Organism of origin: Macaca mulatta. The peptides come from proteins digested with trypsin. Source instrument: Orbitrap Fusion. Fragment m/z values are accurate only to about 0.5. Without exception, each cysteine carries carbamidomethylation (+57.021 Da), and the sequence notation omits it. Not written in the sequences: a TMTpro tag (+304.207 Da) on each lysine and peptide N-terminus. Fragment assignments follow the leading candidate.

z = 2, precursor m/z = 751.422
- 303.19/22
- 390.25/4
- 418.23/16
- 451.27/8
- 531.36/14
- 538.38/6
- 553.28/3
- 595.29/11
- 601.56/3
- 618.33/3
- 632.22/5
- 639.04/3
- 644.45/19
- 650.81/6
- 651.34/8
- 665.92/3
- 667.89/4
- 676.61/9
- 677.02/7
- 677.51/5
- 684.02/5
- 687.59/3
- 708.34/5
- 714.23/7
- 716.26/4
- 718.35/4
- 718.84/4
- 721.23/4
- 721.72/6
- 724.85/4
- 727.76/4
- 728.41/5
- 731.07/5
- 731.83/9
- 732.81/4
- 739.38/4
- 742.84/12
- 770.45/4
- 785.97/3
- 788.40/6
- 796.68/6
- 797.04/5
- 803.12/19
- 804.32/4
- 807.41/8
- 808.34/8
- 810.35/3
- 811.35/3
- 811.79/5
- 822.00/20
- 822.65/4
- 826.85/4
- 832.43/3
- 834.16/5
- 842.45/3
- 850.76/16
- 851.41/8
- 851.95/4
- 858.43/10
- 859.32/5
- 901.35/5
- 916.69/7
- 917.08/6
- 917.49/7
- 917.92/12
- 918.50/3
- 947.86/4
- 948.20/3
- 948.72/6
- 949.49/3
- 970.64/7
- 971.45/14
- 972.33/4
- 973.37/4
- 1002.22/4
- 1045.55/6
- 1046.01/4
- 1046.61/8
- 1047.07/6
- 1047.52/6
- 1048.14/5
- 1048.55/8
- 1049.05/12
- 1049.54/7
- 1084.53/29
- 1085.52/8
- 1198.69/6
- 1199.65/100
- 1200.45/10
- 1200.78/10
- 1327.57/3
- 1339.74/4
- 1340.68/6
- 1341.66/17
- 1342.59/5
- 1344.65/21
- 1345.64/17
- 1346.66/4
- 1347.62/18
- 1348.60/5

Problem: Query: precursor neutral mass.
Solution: 1500.829 Da, where the mass equals 2 times (m/z − 1.00728).

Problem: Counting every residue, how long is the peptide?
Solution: Its length is 9 residues.

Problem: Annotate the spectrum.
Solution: 303.19 is y2, 858.43 is y6, 971.45 is y7, 1084.53 is y8, 531.36 is b2, 644.45 is b3, 807.41 is b4, 970.64 is b5, 1199.65 is b7, 390.25 is a1, 418.23 is y3 or b1, 859.32 is y6 isotope, 972.33 is y7 isotope, 1085.52 is y8 isotope, 1200.45 is b7 isotope

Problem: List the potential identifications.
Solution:
* LLIYYNDQR (99%)

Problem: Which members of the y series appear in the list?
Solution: y2, y6, y7 and y8.

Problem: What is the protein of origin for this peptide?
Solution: Ig-like domain-containing protein (A0A1D5R7D7), residues 92 to 100; it is shared, with other genes numbering 2.

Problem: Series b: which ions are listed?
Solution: b2, b3, b4, b5 and b7.

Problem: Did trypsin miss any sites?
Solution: Count: 0.